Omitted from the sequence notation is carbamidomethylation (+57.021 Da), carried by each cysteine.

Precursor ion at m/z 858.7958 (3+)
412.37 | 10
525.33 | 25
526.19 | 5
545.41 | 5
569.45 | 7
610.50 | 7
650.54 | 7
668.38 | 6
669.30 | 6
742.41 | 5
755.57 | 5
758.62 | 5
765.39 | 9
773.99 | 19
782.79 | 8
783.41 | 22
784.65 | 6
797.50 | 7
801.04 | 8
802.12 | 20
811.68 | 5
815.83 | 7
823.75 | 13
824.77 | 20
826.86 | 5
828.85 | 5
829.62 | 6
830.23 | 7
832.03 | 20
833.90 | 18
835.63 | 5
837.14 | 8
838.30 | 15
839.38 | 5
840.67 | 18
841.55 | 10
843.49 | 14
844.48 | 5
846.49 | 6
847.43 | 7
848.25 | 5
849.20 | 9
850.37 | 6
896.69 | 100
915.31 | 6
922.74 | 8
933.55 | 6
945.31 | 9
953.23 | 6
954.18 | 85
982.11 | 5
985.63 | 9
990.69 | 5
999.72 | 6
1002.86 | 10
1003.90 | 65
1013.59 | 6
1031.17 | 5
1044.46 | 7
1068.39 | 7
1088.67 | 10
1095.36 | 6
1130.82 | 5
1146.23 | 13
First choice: GLLDGLVN(deam)GSTPMVGIPEPPRLQGR (prob. 0.85)
Calculated mass: 2573.3636 Da | Error: +0.8 ppm | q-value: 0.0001 | From protein: Synaptopodin 2-like protein (Synpo2l, Q8BWB1) | Residues: 730-754 | Taxon: Mus musculus | Measured neutral mass: 2573.366 Da | Residues whose order the peaks leave open: G1-L3, G5-L6, P12-E18, P19-R25
What each peak is:
412.37  y7^2+
569.45  b6
650.54  b7-H2O
773.99  y14^2+
783.41  b8
823.75  y7
824.77  y15^2+
840.67  b9
841.55  b9 M+1
896.69  y17^2+
945.31  y18-H2O^2+
954.18  y18^2+
1003.90  y19^2+
1088.67  y21^2+
1146.23  y22^2+

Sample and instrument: Species: Mus musculus. Digestion: trypsin. What were the spectra measured on? LTQ Orbitrap Elite. Fragment m/z values are accurate only to about 0.5.